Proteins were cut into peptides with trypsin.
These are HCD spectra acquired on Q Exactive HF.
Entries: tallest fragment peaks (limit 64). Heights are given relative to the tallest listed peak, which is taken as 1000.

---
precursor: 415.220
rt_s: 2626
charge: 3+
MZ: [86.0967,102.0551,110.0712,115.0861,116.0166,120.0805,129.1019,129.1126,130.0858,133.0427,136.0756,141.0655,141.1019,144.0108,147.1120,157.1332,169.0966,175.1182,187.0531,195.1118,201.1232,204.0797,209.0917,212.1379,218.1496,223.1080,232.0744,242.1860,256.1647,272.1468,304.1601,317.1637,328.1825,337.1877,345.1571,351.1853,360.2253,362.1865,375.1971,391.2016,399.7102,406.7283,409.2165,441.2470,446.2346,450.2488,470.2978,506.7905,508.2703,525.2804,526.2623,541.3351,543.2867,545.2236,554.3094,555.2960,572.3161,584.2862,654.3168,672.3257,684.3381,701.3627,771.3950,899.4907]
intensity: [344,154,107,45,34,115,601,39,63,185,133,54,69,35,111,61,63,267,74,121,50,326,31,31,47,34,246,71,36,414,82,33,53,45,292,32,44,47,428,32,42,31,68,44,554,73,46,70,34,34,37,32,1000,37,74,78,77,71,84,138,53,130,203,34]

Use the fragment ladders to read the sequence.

The precursor appears at m/z 415.220 with charge 3+; its neutral mass is 1242.638 Da.

From a start of water plus a proton (19.018), the y ions read from the C-terminal end:
y1 175.1182: +156.1004 = R
y2 304.1601: +129.0419 = E
y3 375.1971: +71.0370 = A
y4 446.2346: +71.0375 = A
y5 543.2867: +97.0521 = P
y6 672.3257: +129.0390 = E
y7 771.3950: +99.0693 = V
y8 899.4907: +128.0957 = K
Delta (MH+ - last y): 344.15 = an unread stretch

b ladder, read from the N-terminal end, beginning with a proton (1.007):
b2 232.0744: +231.0671 = a mass that would fit A + C(+57.02)
b3 345.1571: +113.0827 = L/I
b5 572.3161: +227.1590 = a mass that would fit K + V
b6 701.3627: +129.0466 = E

Reading, N- to C-terminus: <gap 231.0671>LKVEPAAER (unresolved stretches are given as masses). L is written for L/I.

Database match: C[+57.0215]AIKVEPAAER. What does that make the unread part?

231.0671: C[+57.0215]A, 231.068 by calculation
Its calculated mass is 1242.639 Da, and the precursor gives 1242.638.

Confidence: confident, 99%
Marked peaks:
mz,ion
543.2867,y5
446.2346,y4
375.1971,y3
272.1468,y5^2+
86.0967,imm. L/I
204.0797,a2
345.1571,b3
175.1182,y1
232.0744,b2
771.3950,y7
133.0427,a1
102.0551,imm. E
672.3257,y6
701.3627,b6
654.3168,y6-18
304.1601,y2
555.2960,b5-17
572.3161,b5
554.3094,b5-18
450.2488,y8^2+
242.1860,internal-IK
506.7905,y9^2+
141.1019,internal-PA-28
409.2165,precursor-18^3+
169.0966,internal-PA
684.3381,b6-17
470.2978,internal-IKVE
441.2470,y8-18^2+
399.7102,b7^2+
129.1126,imm. R
526.2623,y5-17
899.4907,y8
525.2804,y5-18
317.1637,a3
351.1853,b6^2+
391.2016,b7-17^2+